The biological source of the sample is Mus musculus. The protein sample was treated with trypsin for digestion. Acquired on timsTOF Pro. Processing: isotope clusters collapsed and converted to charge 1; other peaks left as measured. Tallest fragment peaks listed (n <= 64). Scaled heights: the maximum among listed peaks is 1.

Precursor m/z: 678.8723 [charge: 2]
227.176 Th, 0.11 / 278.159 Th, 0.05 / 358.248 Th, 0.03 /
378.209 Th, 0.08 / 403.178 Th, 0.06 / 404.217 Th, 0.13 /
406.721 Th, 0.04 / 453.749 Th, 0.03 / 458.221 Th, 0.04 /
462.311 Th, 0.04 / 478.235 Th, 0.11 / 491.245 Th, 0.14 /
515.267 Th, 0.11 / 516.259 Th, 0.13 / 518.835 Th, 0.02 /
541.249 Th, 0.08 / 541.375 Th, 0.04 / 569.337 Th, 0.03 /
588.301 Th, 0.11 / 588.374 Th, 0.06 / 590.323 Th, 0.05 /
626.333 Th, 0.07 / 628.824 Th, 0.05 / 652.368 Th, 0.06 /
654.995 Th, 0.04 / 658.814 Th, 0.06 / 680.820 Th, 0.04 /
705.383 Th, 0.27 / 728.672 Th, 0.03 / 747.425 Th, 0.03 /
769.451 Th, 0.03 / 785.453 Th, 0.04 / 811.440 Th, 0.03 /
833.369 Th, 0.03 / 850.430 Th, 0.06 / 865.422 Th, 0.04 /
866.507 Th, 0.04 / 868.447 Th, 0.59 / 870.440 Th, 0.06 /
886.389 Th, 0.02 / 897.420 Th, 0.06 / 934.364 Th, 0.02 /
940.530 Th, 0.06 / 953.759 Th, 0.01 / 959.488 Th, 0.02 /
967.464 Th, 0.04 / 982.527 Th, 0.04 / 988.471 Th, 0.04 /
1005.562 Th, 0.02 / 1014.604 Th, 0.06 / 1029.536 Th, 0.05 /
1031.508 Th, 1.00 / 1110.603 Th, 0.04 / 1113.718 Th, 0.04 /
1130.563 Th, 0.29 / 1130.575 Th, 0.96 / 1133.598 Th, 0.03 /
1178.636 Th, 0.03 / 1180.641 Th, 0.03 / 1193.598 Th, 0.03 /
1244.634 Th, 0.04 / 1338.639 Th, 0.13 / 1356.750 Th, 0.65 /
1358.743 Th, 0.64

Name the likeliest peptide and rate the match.
ILVYYK[+86.0368]DQTK
Certainty: highly likely

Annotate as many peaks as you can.
* 227.18 = b2
* 491.25 = y4
* 516.26 = y7(2+)
* 652.37 = b5
* 705.38 = y5
* 850.43 = y6-18
* 866.51 = b6
* 868.45 = y6
* 1031.51 = y7
* 1130.58 = y8
* 1193.60 = b9-17
* 1356.75 = precursor

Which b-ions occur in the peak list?
b2, b5 and b6.

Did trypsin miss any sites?
None were missed.